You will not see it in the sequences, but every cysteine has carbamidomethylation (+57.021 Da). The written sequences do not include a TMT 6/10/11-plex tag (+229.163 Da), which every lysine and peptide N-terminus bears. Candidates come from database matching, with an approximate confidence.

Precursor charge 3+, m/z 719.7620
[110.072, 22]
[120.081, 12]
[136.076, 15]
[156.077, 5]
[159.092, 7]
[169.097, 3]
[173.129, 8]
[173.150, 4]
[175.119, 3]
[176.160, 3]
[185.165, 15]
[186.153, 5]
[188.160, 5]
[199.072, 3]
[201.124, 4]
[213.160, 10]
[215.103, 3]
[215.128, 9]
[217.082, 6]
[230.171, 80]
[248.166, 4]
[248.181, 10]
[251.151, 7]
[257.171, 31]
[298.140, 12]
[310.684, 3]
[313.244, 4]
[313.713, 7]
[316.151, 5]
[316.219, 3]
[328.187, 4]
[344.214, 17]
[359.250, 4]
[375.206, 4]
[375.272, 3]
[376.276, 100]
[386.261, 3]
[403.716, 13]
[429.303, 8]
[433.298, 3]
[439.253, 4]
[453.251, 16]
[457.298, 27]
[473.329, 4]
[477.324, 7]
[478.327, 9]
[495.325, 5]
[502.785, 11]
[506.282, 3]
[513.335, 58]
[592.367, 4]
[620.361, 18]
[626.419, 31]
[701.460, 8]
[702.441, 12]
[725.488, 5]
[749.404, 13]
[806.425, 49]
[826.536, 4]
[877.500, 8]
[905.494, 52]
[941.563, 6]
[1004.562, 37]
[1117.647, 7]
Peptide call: NLYEGVVLVDTVLHK
Assignment confidence: 99%
Formula: C94[13C]8H167N21[15N]2O27
Monoisotopic mass: 2156.2611 Da
Error: +1.4 ppm
Bonds covered: 14 of 14
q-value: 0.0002
Precursor neutral mass: 2156.264 Da
Assigned peaks:
[110.072, 22] imm. H
[120.081, 12] n/a
[136.076, 15] imm. Y
[156.077, 5] n/a
[159.092, 7] n/a
[169.097, 3] n/a
[173.129, 8] TV-CO internal
[173.150, 4] n/a
[175.119, 3] n/a
[176.160, 3] n/a
[185.165, 15] VL-CO internal
[186.153, 5] n/a
[188.160, 5] n/a
[199.072, 3] DT-H2O internal
[201.124, 4] TV internal
[213.160, 10] VL internal
[215.103, 3] VD internal
[215.128, 9] n/a
[217.082, 6] DT internal
[230.171, 80] cleaved tag
[248.166, 4] n/a
[248.181, 10] n/a
[251.151, 7] LH internal
[257.171, 31] y2++
[298.140, 12] VDT-H2O internal
[310.684, 3] n/a
[313.244, 4] n/a
[313.713, 7] y3++
[316.151, 5] VDT internal
[316.219, 3] a1+
[328.187, 4] LVD internal
[344.214, 17] b1+
[359.250, 4] y1-NH3+
[375.206, 4] n/a
[375.272, 3] n/a
[376.276, 100] y1+
[386.261, 3] n/a
[403.716, 13] n/a
[429.303, 8] a2+
[433.298, 3] n/a
[439.253, 4] n/a
[453.251, 16] n/a
[457.298, 27] b2+
[473.329, 4] n/a
[477.324, 7] n/a
[478.327, 9] n/a
[495.325, 5] y2-H2O+
[502.785, 11] n/a
[506.282, 3] n/a
[513.335, 58] y2+
[592.367, 4] a3+
[620.361, 18] b3+
[626.419, 31] y3+
[701.460, 8] n/a
[702.441, 12] n/a
[725.488, 5] y4+
[749.404, 13] b4+
[806.425, 49] b5+
[826.536, 4] y5+
[877.500, 8] a6+
[905.494, 52] b6+
[941.563, 6] y6+
[1004.562, 37] b7+
[1117.647, 7] b8+

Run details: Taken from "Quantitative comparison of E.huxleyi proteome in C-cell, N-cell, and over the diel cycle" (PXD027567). The sample is from Emiliania huxleyi. Proteins were subjected to digestion with trypsin. MS instrument: Q Exactive HF | fragmentation: HCD.